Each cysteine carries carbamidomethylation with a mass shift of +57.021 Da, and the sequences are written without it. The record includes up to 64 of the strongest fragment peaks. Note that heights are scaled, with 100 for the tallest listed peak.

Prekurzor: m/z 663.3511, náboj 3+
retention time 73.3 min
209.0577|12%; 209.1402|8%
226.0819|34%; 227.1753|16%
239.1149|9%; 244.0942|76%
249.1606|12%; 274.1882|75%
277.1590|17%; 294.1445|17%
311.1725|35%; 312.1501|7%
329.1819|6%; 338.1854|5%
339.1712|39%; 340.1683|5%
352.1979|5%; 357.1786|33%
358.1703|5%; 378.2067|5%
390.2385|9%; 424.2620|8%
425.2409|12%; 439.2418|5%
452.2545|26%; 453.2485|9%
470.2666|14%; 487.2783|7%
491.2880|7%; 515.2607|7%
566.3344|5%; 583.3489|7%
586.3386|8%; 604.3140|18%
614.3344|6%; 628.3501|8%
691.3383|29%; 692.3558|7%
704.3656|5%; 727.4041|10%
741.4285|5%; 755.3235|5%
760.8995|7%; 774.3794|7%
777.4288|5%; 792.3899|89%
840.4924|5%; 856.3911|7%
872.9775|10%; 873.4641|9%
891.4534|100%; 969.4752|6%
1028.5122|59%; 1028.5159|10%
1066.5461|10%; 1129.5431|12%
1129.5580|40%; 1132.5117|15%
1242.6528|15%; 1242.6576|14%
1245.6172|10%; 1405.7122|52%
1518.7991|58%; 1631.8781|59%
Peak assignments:
274.1882,y2 +VR
604.3140,y5 +SQD
691.3383,y6 +S
792.3899,y7 +T
891.4534,y8 +V
1028.5122,y9 +H
1129.5580,y10 +T
1242.6528,y11 +L
1405.7122,y12 +Y
1518.7991,y13 +L
1631.8781,y14 +L
872.9775,y15(2+) +I
244.0942,b2 +EN
357.1786,b3 +I
470.2666,b4 +L
583.3489,b5 +L
294.1445,y5-NH3(2+)
774.3794,y7-H2O
226.0819,b2-H2O
339.1712,b3-H2O
452.2545,b4-H2O
329.1819,a3
227.1753,IL internal
239.1149,TH internal
338.1854,THV internal
352.1979,LTH internal
378.2067,YLT internal
390.2385,LLY internal
491.2880,LYLT internal
515.2607,YLTH internal
Proposed sequence: ENILLYLTHVTSSQDVR - 0.99
PTMs: none
Molecular formula: C87H142N24O29
Monoisotopic mass: 1987.0375 Da
Error: -3.0 ppm
Measured neutral mass: 1987.031 Da
Residues the ladder does not order: E1-N2, S13-D15, V16-R17

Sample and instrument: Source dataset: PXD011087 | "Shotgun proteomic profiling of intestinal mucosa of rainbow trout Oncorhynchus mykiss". The sample was taken from Oncorhynchus mykiss. Recorded for this sample: material: posterior intestinal mucosa; treatment: mock exposure (sterile tryptic soya broth); time: 3 days post exposure; extract: FASP tryptic digest. For digestion, trypsin was used. Mass spectrometer: TripleTOF 5600.